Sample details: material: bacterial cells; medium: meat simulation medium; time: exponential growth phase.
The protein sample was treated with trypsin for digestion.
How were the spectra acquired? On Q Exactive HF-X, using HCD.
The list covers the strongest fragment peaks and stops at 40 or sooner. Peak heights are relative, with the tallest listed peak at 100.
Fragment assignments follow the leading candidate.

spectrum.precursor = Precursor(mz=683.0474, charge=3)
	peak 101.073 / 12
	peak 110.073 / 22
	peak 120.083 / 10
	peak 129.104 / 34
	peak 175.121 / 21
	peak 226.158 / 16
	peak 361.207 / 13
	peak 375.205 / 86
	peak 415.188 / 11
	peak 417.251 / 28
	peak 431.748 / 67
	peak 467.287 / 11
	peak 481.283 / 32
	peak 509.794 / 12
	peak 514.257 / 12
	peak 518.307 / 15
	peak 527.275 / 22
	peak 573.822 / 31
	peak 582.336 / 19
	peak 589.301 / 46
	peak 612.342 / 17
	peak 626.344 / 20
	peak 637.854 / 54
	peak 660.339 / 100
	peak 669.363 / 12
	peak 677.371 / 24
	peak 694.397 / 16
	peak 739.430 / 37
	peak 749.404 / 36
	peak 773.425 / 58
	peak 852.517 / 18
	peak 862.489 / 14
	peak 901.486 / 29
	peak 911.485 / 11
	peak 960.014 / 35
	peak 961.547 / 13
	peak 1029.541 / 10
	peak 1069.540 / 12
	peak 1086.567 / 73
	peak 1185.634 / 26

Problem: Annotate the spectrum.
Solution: {"175.121": "y_1", "417.251": "y_3", "589.301": "y_5", "660.339": "y_6", "773.425": "y_7", "901.486": "y_8", "1029.541": "y_9", "1086.567": "y_10", "1185.634": "y_11", "911.485": "y_17^2", "960.014": "y_18^2", "226.158": "b_2", "612.342": "b_6", "749.404": "b_7", "375.205": "b_7^2", "862.489": "b_8", "431.748": "b_8^2", "481.283": "b_9^2", "509.794": "b_10^2", "573.822": "b_11^2", "637.854": "b_12^2", "694.397": "b_13^2", "1069.540": "y_10-17", "677.371": "precursor-17^3", "415.188": "int. GDLE", "101.073": "Imm-Q", "110.073": "Imm-H"}

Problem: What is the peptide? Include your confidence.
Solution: KPDLSAHLVGQQIAGDLER (99%)
Probable co-eluting peptide: VDADLIIVGAHSR/2 at m/z 683.39, with b_5 514.257, y_5 527.275, y_6 626.344, y_7 739.430, y_8 852.517